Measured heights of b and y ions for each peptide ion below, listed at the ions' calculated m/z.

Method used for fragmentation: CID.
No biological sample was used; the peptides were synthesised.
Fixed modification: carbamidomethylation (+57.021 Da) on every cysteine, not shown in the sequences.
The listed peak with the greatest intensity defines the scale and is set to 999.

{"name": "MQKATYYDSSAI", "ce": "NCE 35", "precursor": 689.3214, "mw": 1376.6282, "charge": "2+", "x": [203.1390,260.1064,290.1711,362.1783,377.2031,388.2013,459.2384,492.2300,501.2235,544.7395,559.7719,560.2861,588.2555,623.7740,623.8011,655.2933,723.3494,818.3567,886.4128,919.4044,990.4415,1001.4397,1088.4717,1118.5364,1175.5038,1246.5409,1246.5950], "rel_int": [58,123,50,22,85,103,212,200,133,99,171,523,372,999,999,642,574,443,600,173,129,369,96,348,221,86,86], "annotation": ["y2","b2","y3","b6++","y4","b3","b4","y5","b8++","b9++","y10++","b5","b10++","b11++","y11++","y6","b6","y7","b7","y8","y9","b8","b9","y10","b10","b11","y11"]}

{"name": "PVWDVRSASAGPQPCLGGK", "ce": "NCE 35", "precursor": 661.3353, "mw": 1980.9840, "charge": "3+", "x": [197.1284,204.1343,261.1557,316.1653,374.2398,377.2057,380.1945,383.2078,420.7218,428.7209,456.2403,457.2317,492.7502,498.2347,499.7563,534.2704,535.2749,536.2662,563.7856,597.3031,612.3120,615.3008,631.3232,676.3413,693.3513,724.8677,742.8856,753.4042,759.3818,800.3990,804.8830,840.4363,856.4346,861.4250,889.9358,893.4387,911.4734,913.4560,918.4465,942.9729,984.4931,998.5054,1069.5425,1071.5251,1126.5640,1142.5623,1229.5942,1351.6753], "rel_int": [18,3,20,7,14,11,3,17,11,89,23,59,18,69,37,8,32,21,79,25,16,11,219,58,26,9,129,16,16,97,14,12,97,23,10,999,21,61,21,95,17,15,62,18,65,5,4,5], "annotation": ["b2","y2","y3","y6++","y4","b6++","y7++","b3","b7++","y8++","b8++","y9++","y10++","b4","b9++","y5","b10++","y11++","b11++","b5","b12++","y13++","y6","b13++","y14++","b14++","y15++","b6","y7","y16++","b15++","b7","y8","b16++","b17++","y17++","b8","y9","b18++","y18++","y10","b9","b10","y11","b11","y12","y13","b13"]}

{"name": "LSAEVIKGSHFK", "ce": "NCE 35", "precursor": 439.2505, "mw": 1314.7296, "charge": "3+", "x": [147.1128,147.5943,201.1234,216.1237,259.6397,272.1605,288.1505,294.1812,352.1979,371.2289,401.2031,408.7400,431.2401,500.2715,518.2722,558.3140,575.2936,585.3193,613.3555,703.3886,741.4505,798.4720,816.4727,885.5040,915.5411,1022.5629,1044.5836], "rel_int": [7,7,153,1,2,3,13,22,22,1,17,21,11,17,5,999,56,44,9,17,2,2,10,1,3,1,1], "annotation": ["y1","y2++","b2","y3++","y4++","b3","y5++","y2","y6++","b7++","b4","y7++","y3","b5","y4","y10++","y5","b11++","b6","y6","b7","b8","y7","b9","y8","b10","y9"]}

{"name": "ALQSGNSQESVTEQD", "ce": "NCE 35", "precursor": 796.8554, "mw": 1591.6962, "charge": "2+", "x": [262.1034,313.1870,391.1460,400.2191,457.2405,492.1936,571.2834,591.2620,658.3155,678.2941,786.3741,807.3367,915.4166,935.3953,1002.4487,1022.4272,1101.5171,1136.4702,1193.4917,1202.5648,1280.5237,1331.6074], "rel_int": [167,62,64,30,22,479,113,108,147,298,99,34,375,49,79,197,999,39,53,198,130,266], "annotation": ["y2","b3","y3","b4","b5","y4","b6","y5","b7","y6","b8","y7","b9","y8","b10","y9","b11","y10","y11","b12","y12","b13"]}

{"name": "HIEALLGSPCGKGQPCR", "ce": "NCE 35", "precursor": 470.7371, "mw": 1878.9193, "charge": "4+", "x": [168.0784,175.1190,216.6048,226.1186,249.1306,251.1503,268.1378,280.6341,282.6606,309.1448,321.4814,335.1496,339.2027,353.8323,367.7134,373.1923,380.1928,382.8430,401.8501,411.2294,432.2024,439.5448,440.8958,451.2299,459.7558,481.7184,530.2448,560.2609,564.3140,568.2819,569.2765,573.7608,581.6274,602.2715,617.2824,632.3293,658.8135,677.3981,715.3556,724.8694,734.4196,745.3774,773.3958,821.4516,1059.4823], "rel_int": [1,11,22,21,5,35,28,1,88,2,11,14,340,596,202,6,19,124,314,535,135,327,125,608,125,125,927,34,999,30,40,176,17,885,9,26,114,245,10,14,120,2,15,96,3], "annotation": ["y2++","y1","y3++","b4++","y6+++","b2","y7+++","y4++","b5++","y5++","y8+++","y2","b6++","y9+++","b7++","y6++","b3","y10+++","y11+++","b8++","y3","y12+++","b13+++","b4","b9++","y8++","y9++","y4","b5","b11++","b16+++","y10++","y16+++","y11++","y5","b12++","y12++","b6","y13++","b14++","b7","y6","b15++","b8","y9"]}

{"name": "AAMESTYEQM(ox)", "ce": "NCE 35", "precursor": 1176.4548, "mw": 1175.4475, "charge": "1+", "x": [403.1646,423.1544,490.1966,586.2177,591.2443,687.2654,754.3076,774.2974,883.3502,903.3400,1011.4088,1034.3805,1105.4176], "rel_int": [19,60,44,204,87,176,335,289,589,144,999,252,5], "annotation": ["b4","y3","b5","y4","b6","y5","b7","y6","b8","y7","b9","y8","y9"]}

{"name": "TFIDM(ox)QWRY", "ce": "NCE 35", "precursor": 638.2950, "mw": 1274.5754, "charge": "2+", "x": [182.0812,249.1234,338.1823,362.2074,400.1814,477.2344,514.2369,524.2616,547.7581,587.7711,624.2698,652.3202,752.3284,799.3556,914.3825,938.4077,1027.4666,1094.5088,1174.5350], "rel_int": [13,513,559,122,47,154,616,412,999,141,68,211,123,294,867,206,803,34,8], "annotation": ["y1","b2","y2","b3","y5++","b4","y7++","y3","b8++","y8++","b5","y4","b6","y5","y6","b7","y7","b8","y8"]}

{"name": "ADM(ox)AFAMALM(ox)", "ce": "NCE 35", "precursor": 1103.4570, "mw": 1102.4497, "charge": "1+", "x": [334.1067,350.1744,405.1439,481.2149,552.2123,552.2520,623.2494,699.3204,754.2899,770.3575,825.3270,917.3929,938.4110,1032.4199], "rel_int": [7,7,15,19,30,30,38,12,221,9,377,42,999,5], "annotation": ["b3","y3","b4","y4","b5","y5","b6","y6","b7","y7","b8","y8","b9","y9"]}

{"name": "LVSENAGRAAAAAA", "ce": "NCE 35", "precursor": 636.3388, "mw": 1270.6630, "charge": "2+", "x": [213.1598,232.1292,300.1918,301.1745,303.1663,365.2037,374.2034,414.2221,422.2252,429.2344,445.2405,449.7407,485.2592,486.7465,520.7778,530.2625,556.2964,591.8149,601.3416,614.3144,658.3631,671.3359,729.4002,827.4370,843.4431,898.4741,969.5112,972.4857,1040.5483,1059.5178,1111.5854,1158.5862,1182.6226], "rel_int": [5,18,3,1,23,2,13,3,4,5,10,8,33,6,205,27,999,979,26,48,18,2,7,21,10,21,101,5,94,18,41,1,1], "annotation": ["b2","y3","b3","y7++","y4","y9++","y5","b8++","y10++","b4","y6","b9++","b10++","y11++","b11++","y12++","b12++","b13++","y7","b6","y8","b7","y9","b8","y10","b9","b10","y11","b11","y12","b12","y13","b13"]}

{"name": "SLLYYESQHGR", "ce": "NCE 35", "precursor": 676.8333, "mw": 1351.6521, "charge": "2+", "x": [201.1234,232.1404,292.6486,314.2074,357.1699,369.1993,438.7016,477.2708,497.2579,520.2332,561.2667,576.7753,584.2899,633.3173,640.3341,713.3325,769.3767,856.4087,876.3959,984.4673,1039.4592,1121.5262,1152.5432,1178.5476,1265.6273], "rel_int": [88,71,6,220,5,172,75,89,97,559,14,952,374,61,66,529,48,19,999,32,615,135,136,51,1], "annotation": ["b2","y2","y5++","b3","y6++","y3","y7++","b4","y4","y8++","b9++","y9++","y5","y10++","b5","y6","b6","b7","y7","b8","y8","b9","y9","b10","y10"]}

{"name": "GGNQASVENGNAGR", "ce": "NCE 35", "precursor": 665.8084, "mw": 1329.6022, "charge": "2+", "x": [229.0931,232.1404,303.1775,357.1517,359.1674,417.2205,428.1888,452.2176,474.2419,515.2208,551.7654,588.2849,608.7869,614.2892,637.2976,717.3275,743.3318,816.3959,857.3748,903.4279,914.3962,974.4650,1028.4392,1099.4763,1102.5236,1156.4978], "rel_int": [34,84,81,72,1,74,227,3,250,79,72,400,89,186,4,923,97,335,76,999,25,453,36,92,16,23], "annotation": ["b3","y2","y3","b4","y7++","y4","b5","y9++","y5","b6","y11++","y6","y12++","b7","y13++","y7","b8","y8","b9","y9","b10","y10","b11","b12","y11","b13"]}

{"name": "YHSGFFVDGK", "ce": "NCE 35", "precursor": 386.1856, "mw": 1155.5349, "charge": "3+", "x": [147.1128,160.0842,204.1343,209.6185,223.0951,283.1526,296.6294,301.1295,319.1612,356.6869,370.1635,418.2296,419.6978,428.7136,445.1830,477.2112,497.2431,505.7220,565.2980,592.2514,712.3665,739.3198,769.3879,838.3882,856.4199], "rel_int": [7,2,106,223,4,834,119,25,508,999,563,882,445,20,20,125,7,2,237,330,1,199,1,2,1], "annotation": ["y1","y3++","y2","y4++","b4++","y5++","b5++","b2","y3","y6++","b6++","y4","b7++","y8++","b4","b8++","y9++","b9++","y5","b5","y6","b6","y7","b7","y8"]}

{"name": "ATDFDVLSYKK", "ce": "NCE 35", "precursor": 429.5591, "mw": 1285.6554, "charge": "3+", "x": [138.1075,147.1128,173.0921,219.6392,263.1552,275.2078,288.1190,319.6972,369.2314,435.1874,438.2711,500.2791,525.3031,550.2144,557.7926,570.7822,608.3164,638.3872,649.2828,737.4556,762.3668,849.3989,852.4825,999.5510,1012.4622], "rel_int": [1,2,62,1,10,1,4,7,70,1,5,89,37,10,999,8,113,12,7,3,2,1,3,1,1], "annotation": ["y2++","y1","b2","y3++","y4++","y2","b3","y5++","y6++","b4","y3","y8++","y4","b5","y9++","b10++","y10++","y5","b6","y6","b7","b8","y7","y8","b9"]}